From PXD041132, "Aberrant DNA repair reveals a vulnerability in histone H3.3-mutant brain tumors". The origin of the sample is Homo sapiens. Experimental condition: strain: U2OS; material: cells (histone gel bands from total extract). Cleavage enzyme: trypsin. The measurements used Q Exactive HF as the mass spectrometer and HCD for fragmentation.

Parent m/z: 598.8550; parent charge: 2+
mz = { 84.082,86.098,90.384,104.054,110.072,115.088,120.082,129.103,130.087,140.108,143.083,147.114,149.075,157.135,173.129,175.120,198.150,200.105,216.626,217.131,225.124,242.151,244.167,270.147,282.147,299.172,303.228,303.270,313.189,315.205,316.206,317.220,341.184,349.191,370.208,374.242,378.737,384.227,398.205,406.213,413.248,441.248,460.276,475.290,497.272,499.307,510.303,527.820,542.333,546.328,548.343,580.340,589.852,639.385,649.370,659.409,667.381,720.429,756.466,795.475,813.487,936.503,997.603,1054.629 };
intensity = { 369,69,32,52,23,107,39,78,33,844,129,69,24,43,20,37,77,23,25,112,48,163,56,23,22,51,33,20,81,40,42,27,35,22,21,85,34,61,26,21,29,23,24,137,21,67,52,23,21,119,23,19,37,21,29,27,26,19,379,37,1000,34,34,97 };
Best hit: AAGK(prop)GPLATGGIK (90%)
Mods: propionylation on K4; Chemical formula: C53H93N15O16; Calculated monoisotopic mass: 1195.6925 Da; Share of listed intensity explained: 63%; Cleavages seen: 10 of 12; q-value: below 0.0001; Organism: Homo sapiens
Annotated peaks: 813.487 [y9+], 756.466 [y8+], 84.082 [Imm-K-NH3], 242.151 [internal-GK(prop)], 475.290 [y5+], 143.083 [b2+], 546.328 [y6+], 115.088 [a2+], 1054.629 [y11+], 374.242 [y4+], 313.189 [internal-AGK(prop)], 129.103 [y1-H2O+], 86.098 [Imm-L/I], 147.114 [y1+], 499.307 [y10++], 384.227 [b4+], 299.172 [internal-GK(prop)G], 589.852 [p-H2O++], 795.475 [y9-H2O+], 997.603 [y10+], 378.737 [y8++], 130.087 [y1-NH3+], 317.220 [y3+], 659.409 [y7+], 200.105 [b3+], 441.248 [b5+], 527.820 [y11++], 497.272 [internal-PLATGG], 370.208 [internal-AGK(prop)G]